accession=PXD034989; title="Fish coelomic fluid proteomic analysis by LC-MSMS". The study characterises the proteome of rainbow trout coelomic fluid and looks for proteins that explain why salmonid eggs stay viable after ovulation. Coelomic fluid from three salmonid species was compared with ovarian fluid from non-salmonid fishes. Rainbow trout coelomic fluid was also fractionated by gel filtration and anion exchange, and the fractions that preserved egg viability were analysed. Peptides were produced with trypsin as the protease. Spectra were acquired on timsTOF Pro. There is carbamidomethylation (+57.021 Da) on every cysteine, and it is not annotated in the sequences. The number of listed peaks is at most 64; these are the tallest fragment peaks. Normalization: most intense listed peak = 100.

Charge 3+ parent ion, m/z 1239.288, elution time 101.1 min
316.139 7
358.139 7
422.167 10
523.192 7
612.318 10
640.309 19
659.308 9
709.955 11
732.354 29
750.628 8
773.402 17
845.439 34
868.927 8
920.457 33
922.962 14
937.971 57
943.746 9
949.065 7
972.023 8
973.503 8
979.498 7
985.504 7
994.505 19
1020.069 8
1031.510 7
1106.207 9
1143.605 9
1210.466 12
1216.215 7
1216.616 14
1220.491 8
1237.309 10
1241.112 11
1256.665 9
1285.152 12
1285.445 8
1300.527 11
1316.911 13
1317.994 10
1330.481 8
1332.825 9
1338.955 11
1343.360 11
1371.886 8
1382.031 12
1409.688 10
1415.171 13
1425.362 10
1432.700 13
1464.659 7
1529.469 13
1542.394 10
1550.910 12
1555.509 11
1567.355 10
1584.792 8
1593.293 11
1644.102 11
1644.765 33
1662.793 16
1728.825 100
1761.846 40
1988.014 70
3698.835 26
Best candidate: SFGEPLTLQELDTSSGVLLPFFDPDTGIVYLCGK
P(correct): 0.60
Neutral mass: 3714.842 Da
Fragment matches: 1728.825 (y15) | 1988.014 (b19) | 1761.846 (b17) | 845.439 (b8) | 1644.765 (b16-H2O) | 732.354 (b7) | 640.309 (y5) | 1662.793 (b16) | 973.503 (b9)